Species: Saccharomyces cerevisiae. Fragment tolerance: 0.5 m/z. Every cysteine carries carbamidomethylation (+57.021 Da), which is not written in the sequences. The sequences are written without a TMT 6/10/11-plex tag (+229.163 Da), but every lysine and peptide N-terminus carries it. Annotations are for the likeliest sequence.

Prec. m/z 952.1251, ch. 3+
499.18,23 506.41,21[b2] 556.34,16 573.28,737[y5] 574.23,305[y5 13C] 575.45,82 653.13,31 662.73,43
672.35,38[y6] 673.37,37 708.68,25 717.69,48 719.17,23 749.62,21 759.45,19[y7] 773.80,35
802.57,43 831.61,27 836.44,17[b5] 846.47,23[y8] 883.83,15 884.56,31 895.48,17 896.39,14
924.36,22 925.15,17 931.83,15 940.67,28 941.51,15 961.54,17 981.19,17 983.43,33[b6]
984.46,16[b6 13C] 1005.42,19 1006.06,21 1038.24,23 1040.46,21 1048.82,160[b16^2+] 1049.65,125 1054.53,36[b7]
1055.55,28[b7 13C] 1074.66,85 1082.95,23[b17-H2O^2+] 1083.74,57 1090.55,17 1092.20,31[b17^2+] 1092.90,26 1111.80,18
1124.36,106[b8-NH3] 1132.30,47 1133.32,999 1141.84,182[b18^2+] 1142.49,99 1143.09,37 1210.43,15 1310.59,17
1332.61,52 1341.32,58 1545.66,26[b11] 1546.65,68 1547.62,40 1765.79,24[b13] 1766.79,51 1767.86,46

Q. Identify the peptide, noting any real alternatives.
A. IYDQSFASCLMGYQDSSVPSTIR
Estimated confidence: 0.99